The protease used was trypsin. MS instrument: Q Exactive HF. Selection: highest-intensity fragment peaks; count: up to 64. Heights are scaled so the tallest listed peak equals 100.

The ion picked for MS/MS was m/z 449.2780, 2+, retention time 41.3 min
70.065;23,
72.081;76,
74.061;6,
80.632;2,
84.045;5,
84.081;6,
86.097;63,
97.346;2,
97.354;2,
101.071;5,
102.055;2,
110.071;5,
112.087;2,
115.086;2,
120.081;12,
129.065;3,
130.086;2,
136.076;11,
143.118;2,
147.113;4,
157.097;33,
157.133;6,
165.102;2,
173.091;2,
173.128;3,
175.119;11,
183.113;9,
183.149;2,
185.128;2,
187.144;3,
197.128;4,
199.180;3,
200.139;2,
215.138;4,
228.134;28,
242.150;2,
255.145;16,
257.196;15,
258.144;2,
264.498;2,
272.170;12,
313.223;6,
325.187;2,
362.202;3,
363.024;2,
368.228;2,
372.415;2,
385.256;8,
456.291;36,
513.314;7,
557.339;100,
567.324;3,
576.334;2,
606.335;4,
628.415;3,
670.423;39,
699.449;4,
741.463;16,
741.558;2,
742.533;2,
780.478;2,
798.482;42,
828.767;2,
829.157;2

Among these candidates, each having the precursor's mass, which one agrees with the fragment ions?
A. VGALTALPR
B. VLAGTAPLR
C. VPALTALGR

A

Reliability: firm, 99%
What each peak is:
70.065: P immonium
72.081: V immonium
74.061: T immonium
86.097: L/I immonium
101.071: int GA-CO
112.087: R-NH3 immonium
129.065: int GA
157.097: b2
157.133: int AL-CO
173.091: int TA
175.119: y1
185.128: int AL
187.144: int LT-CO
197.128: int LT-H2O
200.139: a3
215.138: int LT
228.134: b3
242.150: int GAL
255.145: y2-NH3
272.170: y2
368.228: y3-NH3
385.256: y3
456.291: y4
557.339: y5
670.423: y6
741.463: y7
780.478: y8-H2O
798.482: y8